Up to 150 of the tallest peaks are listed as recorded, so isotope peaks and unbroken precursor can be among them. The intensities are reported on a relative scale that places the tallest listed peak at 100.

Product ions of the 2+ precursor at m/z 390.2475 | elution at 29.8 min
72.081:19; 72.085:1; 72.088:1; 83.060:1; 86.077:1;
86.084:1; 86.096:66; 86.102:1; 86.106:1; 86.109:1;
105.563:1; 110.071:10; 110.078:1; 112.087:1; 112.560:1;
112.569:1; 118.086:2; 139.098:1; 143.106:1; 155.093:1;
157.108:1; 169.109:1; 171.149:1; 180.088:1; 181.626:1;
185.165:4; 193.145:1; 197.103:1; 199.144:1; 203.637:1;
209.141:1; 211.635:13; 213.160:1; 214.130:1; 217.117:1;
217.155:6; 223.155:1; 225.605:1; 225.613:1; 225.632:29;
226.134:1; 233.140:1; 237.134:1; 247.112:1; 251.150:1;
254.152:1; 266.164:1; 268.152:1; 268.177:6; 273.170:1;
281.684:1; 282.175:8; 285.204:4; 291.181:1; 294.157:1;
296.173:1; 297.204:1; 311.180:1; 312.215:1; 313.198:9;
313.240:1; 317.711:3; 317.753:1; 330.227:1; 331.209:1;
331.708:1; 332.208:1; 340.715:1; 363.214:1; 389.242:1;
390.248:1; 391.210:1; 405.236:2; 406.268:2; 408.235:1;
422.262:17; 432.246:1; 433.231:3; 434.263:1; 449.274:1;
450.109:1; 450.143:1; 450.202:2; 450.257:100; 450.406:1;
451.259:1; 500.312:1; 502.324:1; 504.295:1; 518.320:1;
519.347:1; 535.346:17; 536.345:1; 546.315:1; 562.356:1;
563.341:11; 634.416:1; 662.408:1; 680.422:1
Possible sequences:
1) RGVHIVV, 0.90
Modifications: none
Calculated mass: 778.4814 Da
Mass error: -1.2 ppm
Bond coverage: 5 of 6
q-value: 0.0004
From protein: DEAD-box ATP-dependent RNA helicase 35 (RH35, Q9LU46)
Protein positions: 277-283
Specificity: one end was not made by the enzyme
Stretches of unproven order: R1-G2
Peak assignments:
72.081  imm(V)
86.096  imm(L/I)
110.071  imm(H)
112.087  imm(R-NH3)
118.086  y1
185.165  int IV-CO
197.103  b2-NH3
199.144  y2-H2O
209.141  int VH-CO
213.160  int IV
214.130  b2
217.117  b4-NH3^2
217.155  y2
223.155  int HI-CO
225.632  b4^2
226.134  b4^2 iso1
237.134  int VH
251.150  int HI
273.170  b5-H2O^2
282.175  b5^2
285.204  a3
294.157  int GVH
296.173  b3-NH3
313.198  b3
331.708  b6^2
332.208  b6^2 iso1
390.248  precursor^2
422.262  a4
432.246  b4-H2O
433.231  b4-NH3
450.257  b4
451.259  b4 iso1
535.346  a5
536.345  a5 iso1
546.315  b5-NH3
563.341  b5
634.416  a6
662.408  b6

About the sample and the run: Taxonomy: Arabidopsis thaliana. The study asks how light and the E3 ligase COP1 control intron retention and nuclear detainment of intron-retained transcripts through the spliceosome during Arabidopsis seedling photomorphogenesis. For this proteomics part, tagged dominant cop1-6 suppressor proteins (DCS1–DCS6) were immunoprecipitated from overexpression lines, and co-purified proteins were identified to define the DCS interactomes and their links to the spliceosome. Experimental condition: genotype: DCS2 overexpression (YFP tag); treatment: immunoprecipitation bait DCS2 (YFP tag). Proteins were digested with trypsin. Instrument: Orbitrap Fusion; fragmentation: HCD.